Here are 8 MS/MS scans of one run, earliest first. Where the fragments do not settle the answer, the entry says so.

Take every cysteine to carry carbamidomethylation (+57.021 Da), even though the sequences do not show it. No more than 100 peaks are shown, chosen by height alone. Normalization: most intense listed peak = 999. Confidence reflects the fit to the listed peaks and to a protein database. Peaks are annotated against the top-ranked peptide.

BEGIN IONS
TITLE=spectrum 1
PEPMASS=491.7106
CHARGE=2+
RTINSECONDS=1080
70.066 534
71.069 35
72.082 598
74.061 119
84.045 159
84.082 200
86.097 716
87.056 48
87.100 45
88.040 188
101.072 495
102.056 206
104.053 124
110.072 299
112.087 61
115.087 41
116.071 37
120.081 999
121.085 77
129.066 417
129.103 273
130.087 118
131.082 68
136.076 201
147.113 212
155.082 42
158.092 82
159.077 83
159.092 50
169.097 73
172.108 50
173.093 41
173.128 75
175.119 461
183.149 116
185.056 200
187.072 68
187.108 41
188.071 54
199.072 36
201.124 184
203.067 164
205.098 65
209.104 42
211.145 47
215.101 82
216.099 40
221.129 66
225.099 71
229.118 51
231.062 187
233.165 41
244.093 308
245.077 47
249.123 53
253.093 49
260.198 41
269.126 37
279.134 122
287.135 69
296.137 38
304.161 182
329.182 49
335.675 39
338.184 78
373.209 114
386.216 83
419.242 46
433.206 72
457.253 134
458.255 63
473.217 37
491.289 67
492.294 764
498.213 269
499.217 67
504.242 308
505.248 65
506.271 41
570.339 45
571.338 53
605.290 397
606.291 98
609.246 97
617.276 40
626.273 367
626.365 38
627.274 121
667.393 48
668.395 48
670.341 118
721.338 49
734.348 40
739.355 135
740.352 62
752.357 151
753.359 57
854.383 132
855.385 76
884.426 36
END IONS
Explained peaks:
- imm T, 74.061
- imm E-H2O, 84.045
- a1, 88.040
- imm E, 102.056
- imm R-NH3, 112.087
- imm F, 120.081
- imm F isotope, 121.085
- y1-NH3, 158.092
- y1, 175.119
- a2, 203.067
- b2, 231.062
- y2-NH3, 287.135
- y2, 304.161
- y3, 433.206
- y4, 504.242
- y4 isotope, 505.248
- y5, 605.290
- y5 isotope, 606.291
- y6-H2O, 734.348
- y6, 752.357
- y6 isotope, 753.359
Likeliest peptide: DDFTAEER
Estimated confidence: 0.99
Modifications: none
Bonds covered: 6 of 7
Precursor neutral mass: 981.407 Da
Residues the ladder does not order: none
Probably co-isolated: GADLQCYR (2+), giving b2 129.066, b3 244.093, y2 338.184, y3 498.213, y4 626.273, y5 739.355, y6 854.383

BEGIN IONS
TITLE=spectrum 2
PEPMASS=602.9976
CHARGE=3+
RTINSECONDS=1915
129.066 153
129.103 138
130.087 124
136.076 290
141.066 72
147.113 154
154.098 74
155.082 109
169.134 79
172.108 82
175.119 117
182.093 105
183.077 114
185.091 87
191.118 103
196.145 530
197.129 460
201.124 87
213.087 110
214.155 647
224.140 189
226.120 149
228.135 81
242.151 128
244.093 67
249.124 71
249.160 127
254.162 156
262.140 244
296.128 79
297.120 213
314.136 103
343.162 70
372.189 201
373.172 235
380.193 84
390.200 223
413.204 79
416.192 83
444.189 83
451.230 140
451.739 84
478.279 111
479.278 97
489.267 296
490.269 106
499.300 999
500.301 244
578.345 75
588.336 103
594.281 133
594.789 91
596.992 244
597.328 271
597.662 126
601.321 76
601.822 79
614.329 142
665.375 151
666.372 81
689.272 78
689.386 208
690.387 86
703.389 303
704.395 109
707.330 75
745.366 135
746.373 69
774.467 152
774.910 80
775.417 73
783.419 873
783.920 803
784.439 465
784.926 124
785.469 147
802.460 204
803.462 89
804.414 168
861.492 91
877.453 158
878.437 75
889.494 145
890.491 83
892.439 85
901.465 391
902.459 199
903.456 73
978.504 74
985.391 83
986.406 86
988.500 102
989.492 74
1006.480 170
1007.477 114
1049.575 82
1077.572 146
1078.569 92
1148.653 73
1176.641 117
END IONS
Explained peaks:
- y1-H2O, 129.103
- y1-NH3, 130.087
- y1, 147.113
- a2, 214.155
- b2-H2O, 224.140
- b2, 242.151
- y2, 262.140
- internal PDT, 314.136
- internal VQD, 343.162
- y3-H2O, 372.189
- y3-NH3, 373.172
- y3, 390.200
- internal PDTV, 413.204
- y8²⁺, 451.230
- b4-NH3, 478.279
- y4, 489.267
- y4 isotope, 490.269
- internal PRPQV, 578.345
- y5, 588.336
- p-H2O³⁺, 596.992
- p-H2O³⁺ isotope, 597.328
- p-H2O³⁺ 2nd isotope, 597.662
- b11-H2O²⁺, 601.321
- b11-H2O²⁺ isotope, 601.822
- internal PRPQVS, 665.375
- internal PRPQVS isotope, 666.372
- y6, 689.386
- y6 isotope, 690.387
- b6-NH3, 703.389
- b6-NH3 isotope, 704.395
- y14-NH3²⁺, 774.910
- y14-NH3²⁺ isotope, 775.417
- y14²⁺, 783.419
- y14²⁺ isotope, 783.920
- b7-NH3, 802.460
- b7-NH3 isotope, 803.462
- y7, 804.414
- b8-NH3, 889.494
- b8-NH3 isotope, 890.491
- y8, 901.465
- y9, 988.500
Likeliest peptide: QLPRPQVSPDTVVQDK
Estimated confidence: 0.99
Modifications: none
Bonds covered: 10 of 15
Precursor neutral mass: 1805.971 Da
Residues the ladder does not order: Q1-L2, P3-V7

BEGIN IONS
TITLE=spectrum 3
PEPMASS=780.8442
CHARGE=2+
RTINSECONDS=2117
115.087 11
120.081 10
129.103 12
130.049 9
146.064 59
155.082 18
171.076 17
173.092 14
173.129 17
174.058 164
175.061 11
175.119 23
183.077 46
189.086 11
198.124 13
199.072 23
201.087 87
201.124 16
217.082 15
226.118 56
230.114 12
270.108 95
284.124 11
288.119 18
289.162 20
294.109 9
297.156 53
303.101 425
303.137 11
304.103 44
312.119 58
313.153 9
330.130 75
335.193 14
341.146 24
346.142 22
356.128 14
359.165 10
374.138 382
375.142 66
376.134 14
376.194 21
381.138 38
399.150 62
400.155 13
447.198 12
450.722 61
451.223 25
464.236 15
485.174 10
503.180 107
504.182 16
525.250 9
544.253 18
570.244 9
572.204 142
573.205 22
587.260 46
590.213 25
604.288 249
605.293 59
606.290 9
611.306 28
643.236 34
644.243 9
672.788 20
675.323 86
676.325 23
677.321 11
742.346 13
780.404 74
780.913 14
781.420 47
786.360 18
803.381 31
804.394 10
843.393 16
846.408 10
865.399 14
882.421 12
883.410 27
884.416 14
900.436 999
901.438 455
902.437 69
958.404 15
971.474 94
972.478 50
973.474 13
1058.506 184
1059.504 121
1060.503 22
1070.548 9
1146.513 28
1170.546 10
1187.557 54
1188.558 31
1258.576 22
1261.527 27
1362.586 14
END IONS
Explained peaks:
- a1, 146.064
- internal EA-CO, 173.092
- b1, 174.058
- b1 isotope, 175.061
- y1, 175.119
- internal EA-H2O, 183.077
- internal ES-CO, 189.086
- internal PQ-CO, 198.124
- internal ES-H2O, 199.072
- internal EA, 201.087
- internal ES, 217.082
- internal PQ, 226.118
- internal AES-H2O, 270.108
- internal AES, 288.119
- y3, 289.162
- internal APQ, 297.156
- b2, 303.101
- b2 isotope, 304.103
- internal EAE-H2O, 312.119
- internal EAE, 330.130
- a3, 346.142
- b3-H2O, 356.128
- y4-NH3, 359.165
- b3, 374.138
- b3 isotope, 375.142
- y4, 376.194
- y9²⁺, 450.722
- y9²⁺ isotope, 451.223
- b4-H2O, 485.174
- b4, 503.180
- b4 isotope, 504.182
- internal PQAPM, 525.250
- b5-H2O, 572.204
- b5-H2O isotope, 573.205
- y6-NH3, 587.260
- b5, 590.213
- y6, 604.288
- y6 isotope, 605.293
- b6-H2O, 643.236
- b6-H2O isotope, 644.243
- y7, 675.323
- y7 isotope, 676.325
- y8-NH3, 786.360
- y8, 803.381
- y9-H2O, 882.421
- y9-NH3, 883.410
- y9-NH3 isotope, 884.416
- y9, 900.436
- y9 isotope, 901.438
- y9 2nd isotope, 902.437
- y10, 971.474
- y10 isotope, 972.478
- y10 2nd isotope, 973.474
- y11, 1058.506
- y11 isotope, 1059.504
- y11 2nd isotope, 1060.503
- y12, 1187.557
- y12 isotope, 1188.558
- y13, 1258.576
Likeliest peptide: [Acetyl]-MEAESAPQAPMSGGR
Estimated confidence: 0.99
Modifications: acetylation on the N-terminus
Bonds covered: 12 of 14
Precursor neutral mass: 1559.674 Da
Residues the ladder does not order: P10-M11

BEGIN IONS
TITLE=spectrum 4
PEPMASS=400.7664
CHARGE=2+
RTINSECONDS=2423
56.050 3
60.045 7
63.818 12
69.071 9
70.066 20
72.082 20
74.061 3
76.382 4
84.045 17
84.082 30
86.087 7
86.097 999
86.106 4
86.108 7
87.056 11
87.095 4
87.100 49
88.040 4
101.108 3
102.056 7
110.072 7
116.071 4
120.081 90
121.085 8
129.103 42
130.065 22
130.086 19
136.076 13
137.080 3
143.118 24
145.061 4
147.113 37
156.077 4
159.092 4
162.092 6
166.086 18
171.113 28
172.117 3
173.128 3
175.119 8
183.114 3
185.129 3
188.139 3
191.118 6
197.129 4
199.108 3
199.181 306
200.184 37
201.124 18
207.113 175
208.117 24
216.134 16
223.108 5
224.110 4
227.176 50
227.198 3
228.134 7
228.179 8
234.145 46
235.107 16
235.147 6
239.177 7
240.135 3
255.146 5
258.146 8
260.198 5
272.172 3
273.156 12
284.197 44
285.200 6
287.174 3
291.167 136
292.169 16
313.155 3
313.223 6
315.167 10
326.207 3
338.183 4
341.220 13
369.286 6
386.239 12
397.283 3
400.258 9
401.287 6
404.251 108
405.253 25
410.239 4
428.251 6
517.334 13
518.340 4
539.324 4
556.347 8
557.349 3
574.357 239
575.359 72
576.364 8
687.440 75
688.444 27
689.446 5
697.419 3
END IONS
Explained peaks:
- imm E-H2O, 84.045
- imm K-NH3, 84.082
- imm L/I, 86.097
- imm K, 101.108
- imm E, 102.056
- y1-H2O, 129.103
- y1-NH3, 130.086
- internal IG-CO, 143.118
- y1, 147.113
- internal IG, 171.113
- internal IG isotope, 172.117
- a2, 199.181
- a2 isotope, 200.184
- b2, 227.176
- b2 isotope, 228.179
- internal EK-H2O, 240.135
- internal EK, 258.146
- b3, 284.197
- b3 isotope, 285.200
- a4, 369.286
- y3-H2O, 386.239
- b4, 397.283
- y3, 404.251
- y3 isotope, 405.253
- internal GLEK, 428.251
- y4, 517.334
- y4 isotope, 518.340
- y5-H2O, 556.347
- y5-H2O isotope, 557.349
- y5, 574.357
- y5 isotope, 575.359
- y5 2nd isotope, 576.364
- y6, 687.440
- y6 isotope, 688.444
- y6 2nd isotope, 689.446
Likeliest peptide: LIGLEKK
Estimated confidence: 0.45
Competing matches: ILGIEKK (prob. 0.45); LLNLISK (prob. 0.05)
Precursor neutral mass: 799.518 Da

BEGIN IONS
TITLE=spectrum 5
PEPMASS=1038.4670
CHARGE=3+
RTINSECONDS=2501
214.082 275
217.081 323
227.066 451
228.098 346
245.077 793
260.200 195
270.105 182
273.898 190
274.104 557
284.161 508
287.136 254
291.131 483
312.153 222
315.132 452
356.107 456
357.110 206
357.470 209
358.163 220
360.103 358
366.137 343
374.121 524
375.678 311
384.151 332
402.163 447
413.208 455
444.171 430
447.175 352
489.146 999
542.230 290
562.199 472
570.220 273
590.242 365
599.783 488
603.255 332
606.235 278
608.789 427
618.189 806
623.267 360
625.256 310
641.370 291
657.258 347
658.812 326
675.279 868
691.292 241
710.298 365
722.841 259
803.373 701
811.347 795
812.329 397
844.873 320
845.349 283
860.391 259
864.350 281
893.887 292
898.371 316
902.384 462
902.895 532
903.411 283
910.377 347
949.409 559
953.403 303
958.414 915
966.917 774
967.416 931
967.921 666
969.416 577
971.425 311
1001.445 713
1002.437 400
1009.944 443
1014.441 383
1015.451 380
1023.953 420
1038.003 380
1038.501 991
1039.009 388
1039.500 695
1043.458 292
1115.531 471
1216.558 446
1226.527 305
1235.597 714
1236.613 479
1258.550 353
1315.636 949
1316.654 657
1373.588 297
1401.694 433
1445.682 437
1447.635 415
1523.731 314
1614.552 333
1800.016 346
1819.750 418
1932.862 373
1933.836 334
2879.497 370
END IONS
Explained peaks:
- y3-NH3, 274.104
- b3-H2O, 284.161
- y3, 291.131
- internal EED-H2O, 356.107
- internal EED-H2O isotope, 357.110
- internal DEI, 358.163
- internal DED, 360.103
- internal EED, 374.121
- b4-H2O, 413.208
- internal STEE, 447.175
- internal EDED, 489.146
- b11-H2O²⁺, 599.783
- y7-NH3, 606.235
- b11²⁺, 608.789
- y7, 623.267
- b6, 675.279
- y8, 710.298
- b13²⁺, 722.841
- b7, 803.373
- y9, 811.347
- b15²⁺, 844.873
- b16-NH3²⁺, 893.887
- y10, 898.371
- b16²⁺, 902.384
- b17-NH3²⁺, 958.414
- b17²⁺, 966.917
- b17²⁺ isotope, 967.416
- b17²⁺ 2nd isotope, 967.921
- y11, 969.416
- b18-H2O²⁺, 1014.441
- b10, 1115.531
- b11, 1216.558
- b12, 1315.636
Likeliest peptide: ISTEEDKPTNTVEDEDEIVASTSGSSTSNA
Estimated confidence: 0.99
Modifications: none
Bonds covered: 15 of 29
Precursor neutral mass: 3112.379 Da
Residues the ladder does not order: I1-D6, P8-N10, D14-E15, I18-V19, G24-T27, S28-A30

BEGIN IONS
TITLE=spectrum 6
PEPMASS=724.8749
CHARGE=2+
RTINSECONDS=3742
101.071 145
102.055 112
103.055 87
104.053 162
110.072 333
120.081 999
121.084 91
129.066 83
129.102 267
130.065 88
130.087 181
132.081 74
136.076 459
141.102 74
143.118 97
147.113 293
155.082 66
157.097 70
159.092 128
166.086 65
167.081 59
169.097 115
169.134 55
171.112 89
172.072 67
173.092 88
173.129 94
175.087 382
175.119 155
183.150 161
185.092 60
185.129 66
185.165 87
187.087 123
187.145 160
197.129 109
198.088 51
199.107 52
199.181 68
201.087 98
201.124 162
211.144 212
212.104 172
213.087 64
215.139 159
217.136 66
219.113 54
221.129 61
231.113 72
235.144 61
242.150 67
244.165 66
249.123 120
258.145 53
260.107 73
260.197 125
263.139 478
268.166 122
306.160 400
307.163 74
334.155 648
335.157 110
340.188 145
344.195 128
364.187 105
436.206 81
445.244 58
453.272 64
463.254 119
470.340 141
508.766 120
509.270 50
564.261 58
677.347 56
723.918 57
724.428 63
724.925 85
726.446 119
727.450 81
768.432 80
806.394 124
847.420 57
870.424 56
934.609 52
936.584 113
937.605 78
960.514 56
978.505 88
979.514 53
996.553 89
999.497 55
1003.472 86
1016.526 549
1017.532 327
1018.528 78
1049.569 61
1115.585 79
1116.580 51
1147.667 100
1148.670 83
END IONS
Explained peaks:
- imm Q, 101.071
- imm E, 102.055
- imm F, 120.081
- imm F isotope, 121.084
- y1-H2O, 129.102
- y1-NH3, 130.087
- y1, 147.113
- imm W, 159.092
- a2, 306.160
- a2 isotope, 307.163
- b2, 334.155
- b2 isotope, 335.157
- internal PIE, 340.188
- y4, 436.206
- internal PIEI, 453.272
- y9²⁺, 508.766
- y9²⁺ isotope, 509.270
- y5, 564.261
- y6, 677.347
- y7, 806.394
- y9-NH3, 999.497
- y9, 1016.526
- y9 isotope, 1017.532
- y9 2nd isotope, 1018.528
- y10, 1115.585
- y10 isotope, 1116.580
Likeliest peptide: FWVPIEIQSSDK
Estimated confidence: 0.99
Modifications: none
Bonds covered: 7 of 11
Precursor neutral mass: 1447.735 Da
Residues the ladder does not order: F1-W2, P4-I5, S9-D11

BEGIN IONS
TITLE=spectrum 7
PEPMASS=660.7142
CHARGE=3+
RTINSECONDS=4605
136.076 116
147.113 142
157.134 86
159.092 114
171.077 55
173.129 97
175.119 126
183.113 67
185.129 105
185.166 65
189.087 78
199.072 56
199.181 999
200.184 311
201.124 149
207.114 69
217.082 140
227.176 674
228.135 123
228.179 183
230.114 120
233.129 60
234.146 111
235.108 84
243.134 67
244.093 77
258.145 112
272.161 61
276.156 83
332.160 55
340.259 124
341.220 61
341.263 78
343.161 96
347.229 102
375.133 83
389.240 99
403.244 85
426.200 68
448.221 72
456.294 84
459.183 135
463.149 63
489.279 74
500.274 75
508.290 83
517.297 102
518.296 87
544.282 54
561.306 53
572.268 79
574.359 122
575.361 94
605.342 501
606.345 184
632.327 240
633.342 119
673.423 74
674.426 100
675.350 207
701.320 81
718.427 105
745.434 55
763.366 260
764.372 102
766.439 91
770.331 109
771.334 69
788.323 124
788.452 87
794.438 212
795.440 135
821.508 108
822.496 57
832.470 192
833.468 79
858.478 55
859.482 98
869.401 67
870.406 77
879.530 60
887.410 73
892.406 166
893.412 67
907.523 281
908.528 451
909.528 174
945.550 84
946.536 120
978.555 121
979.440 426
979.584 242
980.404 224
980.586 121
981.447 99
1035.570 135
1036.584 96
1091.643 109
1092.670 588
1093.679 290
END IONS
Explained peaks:
- imm Y, 136.076
- y1, 175.119
- b3, 403.244
- y4, 508.290
- y5, 605.342
- y5 isotope, 606.345
- y6, 718.427
- a6, 766.439
- b6, 794.438
- b6 isotope, 795.440
- y7, 832.470
- y7 isotope, 833.468
- a7, 879.530
- b7, 907.523
- y8, 945.550
- b8, 1035.570
Likeliest peptide: VFRPFFIQLNLPYAVR
Estimated confidence: 0.99
Modifications: none
Bonds covered: 9 of 15
Precursor neutral mass: 1979.121 Da
Residues the ladder does not order: V1-R3, P4-F6, Y13-V15
Probably co-isolated: TQNDLESVISEMDQLEK (3+), giving y1 147.113, b2 230.114, y2 276.156, y3 389.240, b4 459.183, y4 517.297, b5 572.268, y5 632.327, y6 763.366, b8 887.410, y7 892.406, y8 979.440

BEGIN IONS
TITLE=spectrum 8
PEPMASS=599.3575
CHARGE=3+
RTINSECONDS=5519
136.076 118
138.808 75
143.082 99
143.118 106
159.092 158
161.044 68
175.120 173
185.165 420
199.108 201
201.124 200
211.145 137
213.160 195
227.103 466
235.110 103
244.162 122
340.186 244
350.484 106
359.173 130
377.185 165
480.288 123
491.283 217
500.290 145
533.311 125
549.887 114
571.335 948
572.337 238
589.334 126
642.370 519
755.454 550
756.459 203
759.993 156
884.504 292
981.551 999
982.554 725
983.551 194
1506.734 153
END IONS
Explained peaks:
- internal AA, 143.082
- imm W, 159.092
- y1, 175.120
- a2, 185.165
- internal PE-CO, 199.108
- internal LP, 211.145
- b2, 213.160
- internal PE, 227.103
- internal SF, 235.110
- internal LPE, 340.186
- internal AASF, 377.185
- y8²⁺, 491.283
- y4, 571.335
- y4 isotope, 572.337
- b6, 589.334
- y5, 642.370
- y6, 755.454
- y6 isotope, 756.459
- y7, 884.504
- y8, 981.551
- y8 isotope, 982.554
- y8 2nd isotope, 983.551
Likeliest peptide: VIAASFILPELAPLWR
Estimated confidence: 0.99
Modifications: none
Bonds covered: 8 of 15
Precursor neutral mass: 1795.051 Da
Residues the ladder does not order: V1-I2, A3-F6, P13-W15

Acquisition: Proteins were proteolysed with trypsin. The spectra were recorded with HCD fragmentation.